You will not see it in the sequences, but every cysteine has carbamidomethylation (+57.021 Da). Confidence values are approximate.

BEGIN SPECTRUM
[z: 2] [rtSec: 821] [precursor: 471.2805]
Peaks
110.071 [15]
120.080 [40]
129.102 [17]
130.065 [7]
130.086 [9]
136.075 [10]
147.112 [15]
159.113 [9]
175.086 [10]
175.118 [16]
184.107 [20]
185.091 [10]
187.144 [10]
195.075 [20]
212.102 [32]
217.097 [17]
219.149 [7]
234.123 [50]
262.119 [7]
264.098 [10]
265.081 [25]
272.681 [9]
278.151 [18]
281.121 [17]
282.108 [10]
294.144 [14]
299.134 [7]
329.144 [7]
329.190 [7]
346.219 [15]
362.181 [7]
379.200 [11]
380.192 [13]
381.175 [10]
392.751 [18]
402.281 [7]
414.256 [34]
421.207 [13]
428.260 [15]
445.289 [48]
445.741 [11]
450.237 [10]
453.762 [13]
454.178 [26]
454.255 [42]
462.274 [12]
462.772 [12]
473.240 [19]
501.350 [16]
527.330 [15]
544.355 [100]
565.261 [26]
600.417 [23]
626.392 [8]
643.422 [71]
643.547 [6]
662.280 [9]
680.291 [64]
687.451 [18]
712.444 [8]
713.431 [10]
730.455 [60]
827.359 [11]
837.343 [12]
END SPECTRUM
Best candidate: NPSVVVK[+43.0058]R
Assignment confidence: 0.90
PTMs: carbamylation on K7
Calculated mass: 940.5454 Da
Mass error: +1.1 ppm
Bond coverage: 7 of 7
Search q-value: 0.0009
Protein match: Collagen alpha-3(VI) chain (COL6A3, P12111)
Protein positions: 1150-1157
Precursor neutral mass: 940.546 Da
Identified fragments: y1 (175.118), y2 (346.219), y3 (445.289), y4 (544.355), y4(2+) (272.681), y5 (643.422), y6 (730.455), y7(2+) (414.256), b2 (212.102), b3 (299.134), y2-NH3 (329.190), y3-NH3 (428.260), y4-NH3 (527.330), y5-NH3 (626.392), y6-H2O (712.444), y6-NH3 (713.431), b2-NH3 (195.075), b3-H2O (281.121), b3-NH3 (282.108), b4-H2O (380.192), b4-NH3 (381.175), a2 (184.107), precursor-H2O(2+) (462.274), PS internal (185.091), precursor-H2O(2+) 13C (462.772)

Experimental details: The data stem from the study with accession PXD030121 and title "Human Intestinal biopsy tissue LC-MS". The biological source of the sample is Homo sapiens. The sample: material: colon biopsy tissue; clinical group: severe ulcerative colitis; treatment: none (no infliximab history). The peptides come from proteins digested with trypsin. Spectra were recorded on Orbitrap Exploris 480 using HCD fragmentation.